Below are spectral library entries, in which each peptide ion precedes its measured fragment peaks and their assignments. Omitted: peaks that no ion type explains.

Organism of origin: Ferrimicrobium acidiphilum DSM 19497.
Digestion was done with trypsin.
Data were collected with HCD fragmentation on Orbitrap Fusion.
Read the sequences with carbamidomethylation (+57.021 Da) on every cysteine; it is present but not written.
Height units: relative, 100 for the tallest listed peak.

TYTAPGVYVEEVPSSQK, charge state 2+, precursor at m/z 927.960
155.08	6	internal PG
237.12	25	a2
247.11	2	b2-H2O
254.15	10	internal PGV
265.12	20	b2
325.18	3	internal APGV
348.15	32	b3-H2O
362.21	3	y3
366.16	17	b3
392.18	2	internal YVE
417.21	8	internal PGVY
419.19	21	b4-H2O
437.20	5	b4
516.28	8	internal PGVYV
521.23	3	internal YVEE
528.28	4	y5-H2O
529.26	2	y5-NH3
546.29	67	y5
573.26	2	b6-H2O
645.35	15	y6
662.35	2	a7
672.34	5	b7-H2O
690.35	3	b7
701.36	2	y13-NH3++
709.86	47	y13++
745.38	8	y14++
835.41	2	b8-H2O
885.43	2	y8-H2O
903.44	26	y8
918.95	2	p-H2O++
934.47	2	b9-H2O
1002.51	22	y9
1165.57	41	y10
1264.65	5	y11
1291.62	3	b12-H2O
1321.66	13	y12
1400.72	3	y13-H2O
1418.72	100	y13
1489.76	7	y14
1590.81	5	y15
1591.81	7	y15 M+1
Confidence: 99%

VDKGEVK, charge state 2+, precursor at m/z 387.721
129.10	28	y1-H2O
130.09	10	y1-NH3
147.11	14	y1
246.18	21	y2
338.19	37	y6++
430.20	26	internal DKGE
432.25	43	y4
529.27	22	b5
560.34	46	y5
675.37	100	y6
Confidence: 99%